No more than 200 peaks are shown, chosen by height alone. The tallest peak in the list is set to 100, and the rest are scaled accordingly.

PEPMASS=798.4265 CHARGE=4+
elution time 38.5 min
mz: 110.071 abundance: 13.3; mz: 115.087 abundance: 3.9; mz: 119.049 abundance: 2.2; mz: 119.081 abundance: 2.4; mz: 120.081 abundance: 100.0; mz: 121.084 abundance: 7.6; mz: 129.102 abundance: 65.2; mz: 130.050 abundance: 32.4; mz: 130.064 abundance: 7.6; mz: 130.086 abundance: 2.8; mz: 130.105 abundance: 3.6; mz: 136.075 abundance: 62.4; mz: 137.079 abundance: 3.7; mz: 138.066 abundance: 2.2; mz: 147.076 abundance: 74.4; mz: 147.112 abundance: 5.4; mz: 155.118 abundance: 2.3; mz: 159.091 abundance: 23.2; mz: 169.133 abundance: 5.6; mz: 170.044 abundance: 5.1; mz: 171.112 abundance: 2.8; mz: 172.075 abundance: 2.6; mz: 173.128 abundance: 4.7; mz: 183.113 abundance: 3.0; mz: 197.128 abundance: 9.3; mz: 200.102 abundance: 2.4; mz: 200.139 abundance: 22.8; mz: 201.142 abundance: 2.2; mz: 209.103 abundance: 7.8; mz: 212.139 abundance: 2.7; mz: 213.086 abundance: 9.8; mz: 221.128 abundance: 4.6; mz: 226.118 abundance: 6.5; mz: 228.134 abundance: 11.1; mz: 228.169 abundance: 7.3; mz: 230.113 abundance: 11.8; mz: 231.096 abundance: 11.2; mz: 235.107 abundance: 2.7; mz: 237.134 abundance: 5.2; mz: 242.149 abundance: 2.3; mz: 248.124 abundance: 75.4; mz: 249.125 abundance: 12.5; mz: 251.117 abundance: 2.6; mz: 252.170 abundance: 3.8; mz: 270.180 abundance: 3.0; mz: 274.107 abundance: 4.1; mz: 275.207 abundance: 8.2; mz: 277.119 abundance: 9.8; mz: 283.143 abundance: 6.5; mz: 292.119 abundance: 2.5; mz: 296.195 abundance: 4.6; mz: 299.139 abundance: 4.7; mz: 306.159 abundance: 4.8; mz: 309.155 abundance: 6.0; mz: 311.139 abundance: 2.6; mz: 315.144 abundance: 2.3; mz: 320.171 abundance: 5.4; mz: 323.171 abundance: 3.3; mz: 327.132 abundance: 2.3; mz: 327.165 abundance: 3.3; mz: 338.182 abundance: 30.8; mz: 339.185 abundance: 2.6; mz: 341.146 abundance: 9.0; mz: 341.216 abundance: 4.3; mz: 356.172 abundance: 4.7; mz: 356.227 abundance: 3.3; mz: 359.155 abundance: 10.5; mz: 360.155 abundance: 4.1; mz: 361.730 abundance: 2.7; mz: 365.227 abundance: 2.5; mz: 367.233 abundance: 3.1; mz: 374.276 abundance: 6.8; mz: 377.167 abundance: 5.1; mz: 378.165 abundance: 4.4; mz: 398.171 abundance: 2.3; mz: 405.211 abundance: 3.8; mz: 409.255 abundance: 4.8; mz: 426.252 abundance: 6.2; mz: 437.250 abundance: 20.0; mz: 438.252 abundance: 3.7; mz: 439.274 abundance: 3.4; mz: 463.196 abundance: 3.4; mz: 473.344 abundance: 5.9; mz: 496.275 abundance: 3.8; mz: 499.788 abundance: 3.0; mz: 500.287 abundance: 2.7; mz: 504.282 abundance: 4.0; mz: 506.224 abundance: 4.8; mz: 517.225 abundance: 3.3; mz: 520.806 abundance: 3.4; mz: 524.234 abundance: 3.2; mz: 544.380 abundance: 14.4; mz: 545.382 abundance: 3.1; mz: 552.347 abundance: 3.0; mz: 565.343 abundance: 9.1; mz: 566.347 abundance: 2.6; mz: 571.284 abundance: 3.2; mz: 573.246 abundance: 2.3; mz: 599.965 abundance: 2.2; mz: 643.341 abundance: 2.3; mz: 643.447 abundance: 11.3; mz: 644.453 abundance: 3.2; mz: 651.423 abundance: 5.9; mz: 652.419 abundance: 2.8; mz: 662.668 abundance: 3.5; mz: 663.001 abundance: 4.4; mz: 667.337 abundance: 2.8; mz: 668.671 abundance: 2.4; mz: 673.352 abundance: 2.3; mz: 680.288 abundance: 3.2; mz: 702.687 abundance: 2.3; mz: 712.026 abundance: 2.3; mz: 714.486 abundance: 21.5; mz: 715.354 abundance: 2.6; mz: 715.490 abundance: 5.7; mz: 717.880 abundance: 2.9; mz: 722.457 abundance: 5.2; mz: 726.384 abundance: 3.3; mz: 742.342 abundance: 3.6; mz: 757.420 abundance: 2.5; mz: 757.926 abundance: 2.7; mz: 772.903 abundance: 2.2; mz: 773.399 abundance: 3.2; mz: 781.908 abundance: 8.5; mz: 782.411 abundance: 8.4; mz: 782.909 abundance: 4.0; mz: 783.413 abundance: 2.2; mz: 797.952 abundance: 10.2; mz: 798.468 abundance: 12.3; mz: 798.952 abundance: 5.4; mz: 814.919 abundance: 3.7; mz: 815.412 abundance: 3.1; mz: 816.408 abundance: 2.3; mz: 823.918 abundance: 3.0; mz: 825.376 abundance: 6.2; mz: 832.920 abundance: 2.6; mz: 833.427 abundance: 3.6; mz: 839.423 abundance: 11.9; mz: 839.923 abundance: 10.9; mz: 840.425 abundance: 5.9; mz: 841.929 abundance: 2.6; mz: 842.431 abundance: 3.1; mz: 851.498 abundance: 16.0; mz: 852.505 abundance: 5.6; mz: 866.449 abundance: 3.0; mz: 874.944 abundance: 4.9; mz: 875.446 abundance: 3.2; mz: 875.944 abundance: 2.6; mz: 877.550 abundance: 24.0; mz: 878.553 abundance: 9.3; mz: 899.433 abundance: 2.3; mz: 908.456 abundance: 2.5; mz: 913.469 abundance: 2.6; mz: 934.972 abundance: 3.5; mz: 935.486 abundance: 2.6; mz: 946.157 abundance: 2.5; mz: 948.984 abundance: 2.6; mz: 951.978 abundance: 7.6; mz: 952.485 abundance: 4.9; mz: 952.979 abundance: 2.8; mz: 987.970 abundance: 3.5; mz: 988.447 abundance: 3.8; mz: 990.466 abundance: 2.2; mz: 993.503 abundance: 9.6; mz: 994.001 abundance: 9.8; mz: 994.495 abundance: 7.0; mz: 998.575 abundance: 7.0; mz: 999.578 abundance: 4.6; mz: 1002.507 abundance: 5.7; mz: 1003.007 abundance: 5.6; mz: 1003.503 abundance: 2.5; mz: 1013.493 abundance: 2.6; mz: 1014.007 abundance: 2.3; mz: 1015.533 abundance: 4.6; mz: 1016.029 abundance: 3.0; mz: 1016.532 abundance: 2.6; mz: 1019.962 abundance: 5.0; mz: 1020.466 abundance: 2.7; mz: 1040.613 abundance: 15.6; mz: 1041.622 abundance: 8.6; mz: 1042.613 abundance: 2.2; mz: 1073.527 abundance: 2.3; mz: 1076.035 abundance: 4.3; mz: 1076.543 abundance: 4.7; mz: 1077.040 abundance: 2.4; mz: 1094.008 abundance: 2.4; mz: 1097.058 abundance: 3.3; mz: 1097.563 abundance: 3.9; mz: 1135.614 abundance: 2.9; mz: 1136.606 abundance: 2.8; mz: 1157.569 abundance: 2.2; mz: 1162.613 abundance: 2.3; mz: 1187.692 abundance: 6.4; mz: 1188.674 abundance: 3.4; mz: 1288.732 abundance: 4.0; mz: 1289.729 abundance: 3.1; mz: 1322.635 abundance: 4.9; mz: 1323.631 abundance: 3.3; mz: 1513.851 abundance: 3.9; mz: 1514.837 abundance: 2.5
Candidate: NLKPVVAEFYGSKEDPQTFYYAVAVVKK
P(correct): 99%
Modifications: none; Theoretical neutral mass: 3189.6750 Da; Species: Homo sapiens
What each peak is: 120.081 (imm F); 121.084 (imm F 13C); 129.102 (y1-H2O); 130.086 (y1-NH3); 136.075 (imm Y); 137.079 (imm Y 13C); 147.112 (y1); 169.133 (int. PV-CO); 171.112 (int. VA); 197.128 (int. PV); 200.139 (a2); 201.142 (a2 13C); 213.086 (int. DP); 221.128 (int. TF-CO); 226.118 (int. PQ); 228.134 (b2); 228.169 (int. VK); 230.113 (int. QT); 235.107 (int. YA); 242.149 (int. AVA); 249.125 (int. TF); 270.180 (int. VVA); 275.207 (y2); 277.119 (int. EF); 283.143 (int. FY-CO); 296.195 (int. PVV); 299.139 (int. YY-CO); 309.155 (int. PQT-H2O); 311.139 (int. FY); 327.132 (int. YY); 327.165 (int. PQT); 341.146 (int. DPQ); 341.216 (int. AVAV); 356.227 (b3); 361.730 (b7++); 367.233 (int. PVVA); 374.276 (y3); 398.171 (int. YYA); 405.211 (int. YAVA); 426.252 (b8++); 439.274 (y8++); 473.344 (y4); 496.275 (int. PVVAE); 499.788 (b9++); 500.287 (b9++ 13C); 520.806 (y9++); 544.380 (y5); 545.382 (y5 13C); 552.347 (b5); 643.341 (int. PVVAEF); 643.447 (y6); 644.453 (y6 13C); 651.423 (b6); 668.671 (b18+++); 714.486 (y7); 715.490 (y7 13C); 722.457 (b7); 757.420 (y13++); 757.926 (y13++ 13C); 772.903 (b14-H2O++); 773.399 (b14-NH3++); 781.908 (b14++); 782.411 (b14++ 13C); 782.909 (b14++ 13C2); 783.413 (b14++ 13C3); 839.423 (b15++); 839.923 (b15++ 13C); 840.425 (b15++ 13C2); 851.498 (b8); 852.505 (b8 13C); 877.550 (y8); 878.553 (y8 13C); 913.469 (y24+++); 951.978 (b17++); 952.485 (b17++ 13C); 952.979 (b17++ 13C2); 993.503 (b18-H2O++); 994.001 (b18-H2O++ 13C); 994.495 (b18-H2O++ 13C2); 998.575 (b9); 999.578 (b9 13C); 1002.507 (b18++); 1003.007 (b18++ 13C); 1003.503 (b18++ 13C2); 1015.533 (y18++); 1016.029 (y18++ 13C); 1016.532 (y18++ 13C2); 1040.613 (y9); 1041.622 (y9 13C); 1076.035 (b19++); 1076.543 (b19++ 13C); 1077.040 (b19++ 13C2); 1097.058 (y19++); 1097.563 (y19++ 13C); 1157.569 (b20++); 1187.692 (y10); 1288.732 (y11); 1289.729 (y11 13C); 1513.851 (y13)

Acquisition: The material is from Homo sapiens. Recorded for this sample: material: urine; clinical group: healthy; extract: protein fraction (ultrafiltration retentate, digested); fraction: fraction 7-9; method: LC-MS/MS, Q Exactive. Fragmentation mode: HCD.